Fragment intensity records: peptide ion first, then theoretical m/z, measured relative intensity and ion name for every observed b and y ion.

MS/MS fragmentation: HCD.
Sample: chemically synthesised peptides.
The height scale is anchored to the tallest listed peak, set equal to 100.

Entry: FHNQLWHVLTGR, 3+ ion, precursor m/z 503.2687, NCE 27
1) 285.135;59 = b2
2) 333.188;11 = y3
3) 341.703;26 = y6^2+
4) 399.178;4 = b3
5) 434.743;7 = y7^2+
6) 446.272;56 = y4
7) 482.233;44 = b7^2+
8) 491.285;4 = y8^2+
9) 531.767;15 = b8^2+
10) 545.341;56 = y5
11) 555.314;7 = y9^2+
12) 612.336;100 = y10^2+
13) 640.320;15 = b5
14) 680.865;11 = y11^2+
15) 682.399;26 = y6
16) 826.399;15 = b6
17) 868.479;11 = y7
18) 981.563;7 = y8

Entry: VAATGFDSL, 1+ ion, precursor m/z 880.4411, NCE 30
1) 171.113;100 = b2
2) 219.134;51 = y2
3) 242.150;67 = b3
4) 334.161;81 = y3
5) 343.198;53 = b4
6) 400.219;65 = b5
7) 547.287;58 = b6
8) 639.298;88 = y6
9) 662.314;81 = b7
10) 710.336;44 = y7

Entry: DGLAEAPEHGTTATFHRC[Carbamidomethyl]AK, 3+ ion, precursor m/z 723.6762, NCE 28
1) 147.113;5 = y1
2) 173.056;4 = b2
3) 286.140;31 = b3
4) 336.174;2 = y5^2+
5) 357.177;12 = b4
6) 378.181;2 = y3
7) 460.232;1 = y7^2+
8) 486.219;7 = b5
9) 534.282;3 = y4
10) 557.257;5 = b6
11) 625.309;3 = y11^2+
12) 671.341;4 = y5
13) 693.838;12 = y12^2+
14) 758.360;4 = y13^2+
15) 806.886;100 = y14^2+
16) 818.409;2 = y6
17) 842.405;55 = y15^2+
18) 906.926;46 = y16^2+
19) 919.457;4 = y7
20) 942.445;68 = y17^2+
21) 990.494;2 = y8
22) 1249.611;3 = y11

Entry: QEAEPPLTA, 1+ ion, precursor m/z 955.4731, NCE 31
1) 191.103;2 = y2
2) 258.108;3 = b2
3) 329.146;4 = b3
4) 401.239;10 = y4
5) 458.188;3 = b4
6) 498.292;100 = y5
7) 765.378;2 = b7
8) 866.425;2 = b8

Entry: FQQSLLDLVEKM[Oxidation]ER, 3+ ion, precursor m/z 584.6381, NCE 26
1) 175.119;2 = y1
2) 276.134;37 = b2
3) 404.193;5 = b3
4) 451.197;2 = y3
5) 460.747;7 = y7^2+
6) 518.261;5 = y8^2+
7) 574.803;12 = y9^2+
8) 579.292;28 = y4
9) 631.345;10 = y10^2+
10) 674.861;43 = y11^2+
11) 708.334;7 = y5
12) 738.890;100 = y12^2+
13) 802.919;7 = y13^2+
14) 807.403;4 = y6
15) 832.420;2 = b7
16) 920.487;3 = y7
17) 1035.514;3 = y8
18) 1148.598;2 = y9

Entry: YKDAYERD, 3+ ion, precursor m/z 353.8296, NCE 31
1) 134.045;2 = y1
2) 290.146;33 = y2
3) 291.630;2 = y4^2+
4) 292.166;5 = b2
5) 407.193;11 = b3
6) 419.188;100 = y3
7) 448.709;9 = y7^2+
8) 478.230;8 = b4
9) 582.252;23 = y4
10) 653.289;17 = y5
11) 768.316;18 = y6

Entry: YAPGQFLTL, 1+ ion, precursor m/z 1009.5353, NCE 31
1) 233.150;6 = y2
2) 235.108;4 = b2
3) 517.241;7 = b5
4) 664.309;9 = b6
5) 775.435;100 = y7
6) 777.393;8 = b7
7) 846.472;3 = y8
8) 878.441;4 = b8

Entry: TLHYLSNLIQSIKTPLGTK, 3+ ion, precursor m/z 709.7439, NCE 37
1) 147.113;39 = y1
2) 215.139;8 = b2
3) 248.160;14 = y2
4) 305.182;25 = y3
5) 352.198;76 = b3
6) 515.319;100 = y5
7) 616.366;53 = y6
8) 628.345;11 = b5
9) 715.377;9 = b6
10) 744.461;35 = y7
11) 829.420;35 = b7
12) 857.545;16 = y8
13) 942.504;37 = b8
14) 944.578;33 = y9
15) 1055.588;40 = b9
16) 1072.636;30 = y10
17) 1185.720;14 = y11

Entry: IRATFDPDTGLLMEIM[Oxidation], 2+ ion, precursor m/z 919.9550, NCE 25
1) 166.053;68 = y1
2) 270.192;6 = b2
3) 279.137;100 = y2
4) 341.230;2 = b3
5) 408.180;19 = y3
6) 442.277;4 = b4
7) 537.764;5 = b10^2+
8) 539.220;35 = y4
9) 589.346;11 = b5
10) 594.306;24 = b11^2+
11) 650.848;40 = b12^2+
12) 652.304;17 = y5
13) 704.373;66 = b6
14) 716.369;27 = b13^2+
15) 765.388;3 = y6
16) 780.890;65 = b14^2+
17) 822.410;5 = y7
18) 837.432;18 = b15^2+
19) 916.452;13 = b8
20) 923.458;4 = y8
21) 1017.500;8 = b9
22) 1074.521;10 = b10
23) 1135.537;15 = y10
24) 1187.605;34 = b11
25) 1250.564;2 = y11
26) 1300.690;38 = b12
27) 1431.730;29 = b13
28) 1560.773;34 = b14
29) 1673.857;10 = b15

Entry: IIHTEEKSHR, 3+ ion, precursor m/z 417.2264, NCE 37
1) 175.119;100 = y1
2) 200.109;5 = y3^2+
3) 264.156;5 = y4^2+
4) 312.178;26 = y2
5) 328.677;6 = y5^2+
6) 364.234;8 = b3
7) 399.210;52 = y3
8) 443.723;11 = y7^2+
9) 512.252;28 = y8^2+
10) 527.305;28 = y4
11) 656.347;27 = y5
12) 785.390;33 = y6
13) 886.438;54 = y7

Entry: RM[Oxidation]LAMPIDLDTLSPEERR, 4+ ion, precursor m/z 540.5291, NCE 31
1) 175.119;8 = y1
2) 209.118;1 = b3^2+
3) 230.635;2 = y3^2+
4) 244.636;9 = b4^2+
5) 304.144;2 = b2
6) 310.156;2 = b5^2+
7) 331.220;6 = y2
8) 343.683;3 = y5^2+
9) 358.683;4 = b6^2+
10) 387.199;4 = y6^2+
11) 417.228;11 = b3
12) 443.741;4 = y7^2+
13) 460.263;7 = y3
14) 488.265;39 = b4
15) 494.265;37 = y8^2+
16) 514.270;21 = y13^3+
17) 551.778;34 = y9^2+
18) 608.320;37 = y10^2+
19) 619.305;85 = b5
20) 665.833;100 = y11^2+
21) 686.358;3 = y5
22) 722.376;27 = y12^2+
23) 770.902;50 = y13^2+
24) 773.390;2 = y6
25) 829.442;2 = b7
26) 836.422;2 = y14^2+
27) 944.469;6 = b8
28) 987.522;1 = y8

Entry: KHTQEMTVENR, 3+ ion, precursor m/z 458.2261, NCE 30
1) 175.119;28 = y1
2) 259.140;4 = y4^2+
3) 266.161;4 = b2
4) 289.162;36 = y2
5) 312.659;6 = b5^2+
6) 418.204;68 = y3
7) 517.273;63 = y4
8) 618.321;100 = y5
9) 624.310;21 = b5
10) 749.361;16 = y6
11) 755.350;8 = b6
12) 856.398;7 = b7

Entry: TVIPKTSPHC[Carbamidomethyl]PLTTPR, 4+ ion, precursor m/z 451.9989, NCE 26
1) 136.589;2 = y2^2+
2) 175.119;7 = y1
3) 187.113;3 = y3^2+
4) 201.123;77 = b2
5) 272.172;41 = y2
6) 294.179;1 = y5^2+
7) 314.207;10 = b3
8) 342.706;19 = y6^2+
9) 373.219;32 = y3
10) 374.531;8 = b10^3+
11) 422.721;17 = y7^2+
12) 465.578;6 = y12^3+
13) 474.267;100 = y4
14) 478.259;4 = b13^3+
15) 481.277;6 = b9^2+
16) 491.250;7 = y8^2+
17) 497.929;92 = y13^3+
18) 535.624;73 = y14^3+
19) 539.777;13 = y9^2+
20) 561.292;29 = b10^2+
21) 568.647;8 = y15^3+
22) 583.293;1 = y10^2+
23) 587.351;9 = y5
24) 609.819;6 = b11^2+
25) 633.817;24 = y11^2+
26) 666.361;13 = b12^2+
27) 684.404;58 = y6
28) 697.864;20 = y12^2+
29) 746.390;46 = y13^2+
30) 844.435;10 = y7
31) 1078.546;1 = y9